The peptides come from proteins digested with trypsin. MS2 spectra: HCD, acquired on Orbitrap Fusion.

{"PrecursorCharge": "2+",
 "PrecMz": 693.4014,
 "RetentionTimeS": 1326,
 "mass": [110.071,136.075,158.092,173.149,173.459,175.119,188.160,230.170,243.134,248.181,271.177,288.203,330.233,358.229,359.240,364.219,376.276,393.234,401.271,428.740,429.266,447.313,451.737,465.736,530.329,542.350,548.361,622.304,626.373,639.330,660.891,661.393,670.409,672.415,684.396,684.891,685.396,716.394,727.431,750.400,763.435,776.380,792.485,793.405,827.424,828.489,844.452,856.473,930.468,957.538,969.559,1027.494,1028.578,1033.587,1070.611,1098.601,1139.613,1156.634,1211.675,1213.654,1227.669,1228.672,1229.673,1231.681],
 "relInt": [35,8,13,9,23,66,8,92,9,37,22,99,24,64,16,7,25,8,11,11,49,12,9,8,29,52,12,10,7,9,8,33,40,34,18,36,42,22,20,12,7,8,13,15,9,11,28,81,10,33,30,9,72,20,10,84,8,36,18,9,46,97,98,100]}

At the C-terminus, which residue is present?
Arginine, R.

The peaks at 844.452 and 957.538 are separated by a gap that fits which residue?
Observed 113.086, residue mass 113.084, matched to leucine or isoleucine (L/I).

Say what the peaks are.
y1 = 175.119; y2 = 288.203; y4 = 530.329; y6 = 716.394; y7 = 844.452; y8 = 957.538; y9 = 1028.578; b1 = 358.229; b2 = 429.266; b3 = 542.350; b4 = 670.409; b5 = 727.431; b6 = 856.473; b7 = 969.559; b8 = 1098.601; b9 = 1211.675; y1-NH3 = 158.092; y2-NH3 = 271.177; y7-NH3 = 827.424; a1 = 330.233; a2 = 401.271; a8 = 1070.611; precursor-H2O++ = 684.396; precursor-NH3++ = 684.891; internal EL = 243.134; cleaved tag = 230.170; precursor-NH3++ M+1 = 685.396

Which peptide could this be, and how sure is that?
1) [+229.1629]-QAIQGELELR (confident, 99%)

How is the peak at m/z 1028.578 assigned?
m/z 1028.578 is labelled y9, which refers to the last 9 residues (AIQGELELR), charge 1+.

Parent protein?
Coiled-coil domain-containing protein 40 (CCDC40, Q4G0X9), residues 616 to 625.